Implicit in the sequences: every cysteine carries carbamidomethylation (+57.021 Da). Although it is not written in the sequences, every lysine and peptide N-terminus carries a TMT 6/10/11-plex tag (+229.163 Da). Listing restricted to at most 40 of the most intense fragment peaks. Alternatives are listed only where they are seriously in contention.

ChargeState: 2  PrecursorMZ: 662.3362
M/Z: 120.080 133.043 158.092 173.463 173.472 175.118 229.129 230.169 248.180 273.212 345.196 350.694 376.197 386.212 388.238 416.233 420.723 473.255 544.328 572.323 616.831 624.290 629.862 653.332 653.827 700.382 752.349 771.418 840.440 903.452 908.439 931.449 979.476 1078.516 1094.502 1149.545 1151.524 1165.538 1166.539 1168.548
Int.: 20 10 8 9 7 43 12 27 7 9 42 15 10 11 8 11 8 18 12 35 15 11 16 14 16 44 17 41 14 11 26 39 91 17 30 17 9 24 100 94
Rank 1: DAGVQACFAR (confidence 99%)
Mods: only the fixed ones
Chemical formula: C53[13C]4H91N16[15N]O17S
Calculated monoisotopic mass: 1322.6604 Da
Error: -1.9 ppm
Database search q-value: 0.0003
Source protein: Uncharacterized protein (CTHT_0022920, G0S4I2)
Protein positions: 133-142
Residues whose order the peaks leave open: none
Explained peaks:
- 120.080: imm. F
- 133.043: imm. C(cam)
- 158.092: y1-NH3
- 175.118: y1
- 229.129: y2-NH3
- 230.169: whole tag
- 345.196: b1
- 376.197: y3-NH3
- 388.238: a2
- 416.233: b2
- 473.255: b3
- 544.328: a4
- 572.323: b4
- 624.290: y5
- 653.332: prec-H2O^2
- 653.827: prec-NH3^2
- 700.382: b5
- 752.349: y6
- 771.418: b6
- 903.452: a7
- 908.439: y8
- 931.449: b7
- 979.476: y9
- 1078.516: b8
- 1149.545: b9

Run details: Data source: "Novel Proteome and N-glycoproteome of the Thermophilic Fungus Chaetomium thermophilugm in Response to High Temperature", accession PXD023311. Source species: Thermochaetoides thermophila. Sample details: strain: CGMCC 3.17990; material: mycelium; medium: CCM medium; time: 3 days growth; temperature: 30, 50 and 55 °C mixed in one TMT set; fraction: 1. Enzyme: trypsin. Run on Q Exactive Plus, fragmented with HCD.